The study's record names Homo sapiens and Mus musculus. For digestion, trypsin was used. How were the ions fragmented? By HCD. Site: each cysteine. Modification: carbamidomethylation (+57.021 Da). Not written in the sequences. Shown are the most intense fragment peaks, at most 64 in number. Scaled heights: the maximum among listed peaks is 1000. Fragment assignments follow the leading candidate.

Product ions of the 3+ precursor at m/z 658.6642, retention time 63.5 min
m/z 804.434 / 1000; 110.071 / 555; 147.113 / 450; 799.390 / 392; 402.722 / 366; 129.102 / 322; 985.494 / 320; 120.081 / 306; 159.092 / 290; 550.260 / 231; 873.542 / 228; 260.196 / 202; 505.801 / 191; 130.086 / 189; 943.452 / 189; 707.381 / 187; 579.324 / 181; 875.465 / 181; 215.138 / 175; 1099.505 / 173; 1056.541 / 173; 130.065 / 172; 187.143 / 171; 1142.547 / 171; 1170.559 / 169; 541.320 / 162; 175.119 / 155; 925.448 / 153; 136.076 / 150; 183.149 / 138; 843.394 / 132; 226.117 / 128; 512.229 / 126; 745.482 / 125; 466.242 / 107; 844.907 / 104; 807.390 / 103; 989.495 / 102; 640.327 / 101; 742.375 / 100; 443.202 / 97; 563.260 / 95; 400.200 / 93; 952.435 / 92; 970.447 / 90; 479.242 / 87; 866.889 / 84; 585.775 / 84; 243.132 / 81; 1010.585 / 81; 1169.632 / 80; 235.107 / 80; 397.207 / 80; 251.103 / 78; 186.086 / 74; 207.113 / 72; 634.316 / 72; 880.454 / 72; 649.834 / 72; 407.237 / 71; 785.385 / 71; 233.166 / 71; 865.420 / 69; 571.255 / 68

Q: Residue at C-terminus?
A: Arginine, R.

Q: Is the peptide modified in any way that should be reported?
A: None.

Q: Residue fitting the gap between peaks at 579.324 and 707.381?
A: Gap of 128.057 observed, consistent with residue mass 128.059 for glutamine (Q).

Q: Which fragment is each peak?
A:
| m/z | ion |
|---|---|
| 136.076 | imm(Y) |
| 159.092 | imm(W) |
| 175.119 | y1 |
| 183.149 | a2 |
| 400.200 | b6++ |
| 402.722 | y6++ |
| 466.242 | y3 |
| 550.260 | b8++ |
| 579.324 | y4 |
| 585.775 | b9++ |
| 634.316 | b10++ |
| 707.381 | y5 |
| 799.390 | b6 |
| 804.434 | y6 |
| 875.465 | y7 |
| 1099.505 | b8 |
| 1142.547 | a9 |
| 1170.559 | b9 |

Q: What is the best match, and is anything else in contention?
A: PLRWMDWNAPQIQYR
Confidence: 99%

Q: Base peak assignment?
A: The peak at m/z 804.434 is assigned to y6, which represents the last 6 residues (PQIQYR), charge 1+.

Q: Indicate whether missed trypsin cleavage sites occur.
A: The sequence shows 1: after R3.

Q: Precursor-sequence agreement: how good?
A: Theoretical m/z = 658.6650, thus error = -1.1 ppm.